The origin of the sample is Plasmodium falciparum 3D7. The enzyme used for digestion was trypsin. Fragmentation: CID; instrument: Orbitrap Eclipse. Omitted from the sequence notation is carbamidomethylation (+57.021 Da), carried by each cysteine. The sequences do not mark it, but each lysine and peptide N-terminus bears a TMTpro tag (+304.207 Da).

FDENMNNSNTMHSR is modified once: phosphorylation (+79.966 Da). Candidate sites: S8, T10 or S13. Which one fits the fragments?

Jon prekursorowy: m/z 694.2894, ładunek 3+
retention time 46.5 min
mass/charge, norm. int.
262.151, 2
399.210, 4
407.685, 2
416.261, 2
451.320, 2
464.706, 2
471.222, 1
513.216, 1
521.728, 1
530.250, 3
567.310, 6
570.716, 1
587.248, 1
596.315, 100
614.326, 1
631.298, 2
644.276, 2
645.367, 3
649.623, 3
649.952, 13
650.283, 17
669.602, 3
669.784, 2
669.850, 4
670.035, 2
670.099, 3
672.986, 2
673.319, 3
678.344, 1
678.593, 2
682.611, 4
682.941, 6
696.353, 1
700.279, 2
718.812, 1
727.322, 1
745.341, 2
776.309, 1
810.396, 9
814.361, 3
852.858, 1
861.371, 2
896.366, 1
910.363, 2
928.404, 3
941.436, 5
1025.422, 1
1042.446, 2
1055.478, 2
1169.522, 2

It is S8, and not T10, that fits y5 at 631.298 and y6 at 745.341. A modification at S8 accounts for y2 at 262.151, y3 at 399.210 and y4 at 530.250, whereas one at S13 does not. The modification is on S8: FDENMNNS[Phospho]NTMHSR.

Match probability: 0.99
Annotated peaks:
| m/z | ion |
|---|---|
| 262.15 | y2 |
| 399.21 | y3 |
| 407.69 | y7-H3PO4++ |
| 464.71 | y8-H3PO4++ |
| 521.73 | y9-H3PO4++ |
| 530.25 | y4 |
| 567.31 | b2 |
| 570.72 | y9++ |
| 587.25 | y10-H3PO4++ |
| 631.30 | y5 |
| 644.28 | y11-H3PO4++ |
| 678.34 | b3-H2O |
| 696.35 | b3 |
| 745.34 | y6 |
| 810.40 | b4 |
| 814.36 | y7-H3PO4 |
| 861.37 | b12-H3PO4++ |
| 910.36 | b12++ |
| 928.40 | y8-H3PO4 |
| 941.44 | b5 |
| 1042.45 | y9-H3PO4 |
| 1055.48 | b6 |
| 1169.52 | b7 |